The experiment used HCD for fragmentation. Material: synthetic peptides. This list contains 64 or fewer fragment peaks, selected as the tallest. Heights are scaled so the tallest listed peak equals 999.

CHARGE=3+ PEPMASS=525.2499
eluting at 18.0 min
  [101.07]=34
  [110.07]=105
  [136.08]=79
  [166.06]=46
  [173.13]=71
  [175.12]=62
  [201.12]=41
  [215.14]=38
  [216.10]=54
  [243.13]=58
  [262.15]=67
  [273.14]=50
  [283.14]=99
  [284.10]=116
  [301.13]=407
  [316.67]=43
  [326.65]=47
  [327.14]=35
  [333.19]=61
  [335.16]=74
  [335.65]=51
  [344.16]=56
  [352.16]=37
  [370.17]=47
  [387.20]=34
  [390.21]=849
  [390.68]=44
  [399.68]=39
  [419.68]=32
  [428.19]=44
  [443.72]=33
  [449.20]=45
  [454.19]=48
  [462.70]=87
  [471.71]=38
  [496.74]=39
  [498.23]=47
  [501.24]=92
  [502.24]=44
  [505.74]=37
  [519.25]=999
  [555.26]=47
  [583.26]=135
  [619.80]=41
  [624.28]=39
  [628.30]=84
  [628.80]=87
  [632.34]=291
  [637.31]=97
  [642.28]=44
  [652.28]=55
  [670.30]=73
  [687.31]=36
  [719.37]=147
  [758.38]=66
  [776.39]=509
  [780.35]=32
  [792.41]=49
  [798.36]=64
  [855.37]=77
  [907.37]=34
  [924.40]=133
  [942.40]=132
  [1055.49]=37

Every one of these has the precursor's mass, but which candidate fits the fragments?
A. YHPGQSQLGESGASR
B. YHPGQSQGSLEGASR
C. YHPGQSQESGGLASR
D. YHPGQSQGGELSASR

Answer B: YHPGQSQGSLEGASR. Matched b and y ions by option: 12 for A, 21 for B, 11 for C and 14 for D.

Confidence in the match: near certain, 99%
Matched peaks: {"y5": 519.25, "y4": 390.21, "y8": 776.39, "b2": 301.13, "y6": 632.34, "y7": 719.37, "b5": 583.26, "b9-H2O": 924.40, "b9": 942.40, "imm H": 110.07, "int(PGQ)": 283.14, "y13 2+": 637.31, "y5-H2O": 501.24, "y13-NH3 2+": 628.80, "b9-H2O 2+": 462.70, "y13-H2O 2+": 628.30, "imm Y": 136.08, "b8": 855.37, "b6": 670.30, "int(SL-CO)": 173.13, "y2": 262.15, "y8-H2O": 758.38, "b7": 798.36, "y1": 175.12, "y3": 333.19, "int(LE)": 243.13, "b6-H2O": 652.28, "int(QS)": 216.10, "b6 2+": 335.65, "a2": 273.14, "b6-H2O 2+": 326.65, "int(PGQS)": 370.17, "int(PGQSQ)": 498.23, "b7-H2O 2+": 390.68, "b8 2+": 428.19, "y6 2+": 316.67, "int(SL)": 201.12, "b7 2+": 399.68, "int(LE-CO)": 215.14, "b9 2+": 471.71, "b10": 1055.49, "b6-NH3 2+": 327.14, "imm Q": 101.07, "y9-H2O 2+": 443.72, "b7-H2O": 780.35, "b8-NH3 2+": 419.68}